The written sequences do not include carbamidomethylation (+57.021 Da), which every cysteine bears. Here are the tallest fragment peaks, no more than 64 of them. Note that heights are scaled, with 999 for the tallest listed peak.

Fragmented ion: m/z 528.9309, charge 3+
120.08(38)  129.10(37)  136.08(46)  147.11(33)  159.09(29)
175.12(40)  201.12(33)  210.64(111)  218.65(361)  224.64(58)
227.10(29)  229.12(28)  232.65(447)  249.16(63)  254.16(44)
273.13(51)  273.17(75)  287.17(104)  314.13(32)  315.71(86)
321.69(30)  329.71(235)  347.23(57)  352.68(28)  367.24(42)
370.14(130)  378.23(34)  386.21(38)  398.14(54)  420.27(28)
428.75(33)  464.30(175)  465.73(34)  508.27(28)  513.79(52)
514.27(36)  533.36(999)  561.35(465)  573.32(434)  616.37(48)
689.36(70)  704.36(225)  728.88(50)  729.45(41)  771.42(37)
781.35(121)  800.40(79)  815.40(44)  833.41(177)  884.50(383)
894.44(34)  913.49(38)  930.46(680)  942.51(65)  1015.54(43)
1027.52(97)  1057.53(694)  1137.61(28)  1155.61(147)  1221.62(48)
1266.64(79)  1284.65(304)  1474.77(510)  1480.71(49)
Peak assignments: [(175.12, "y1"), (800.40, "y6"), (913.49, "y7"), (513.79, "y8 2+"), (1155.61, "y9"), (1284.65, "y10"), (1137.61, "y9-H2O"), (1266.64, "y10-H2O"), (273.13, "a2"), (159.09, "imm(W)")]
Suggested sequence: NWEEIIPEDQRR (high, 90%)
Bond coverage: 6 of 11 | Measured neutral mass: 1583.771 Da

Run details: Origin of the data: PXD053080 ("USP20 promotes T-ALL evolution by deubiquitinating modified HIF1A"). Biological source: Homo sapiens. Sample details: material: cell lysate immunoprecipitate; genotype: USP20-Flag overexpression; treatment: control IgG pull-down. Proteolytic enzyme: trypsin. The mass spectrometer used for acquisition was Orbitrap Exploris 480. Where isotope peaks gave a fragment's charge, it was converted to its singly charged m/z.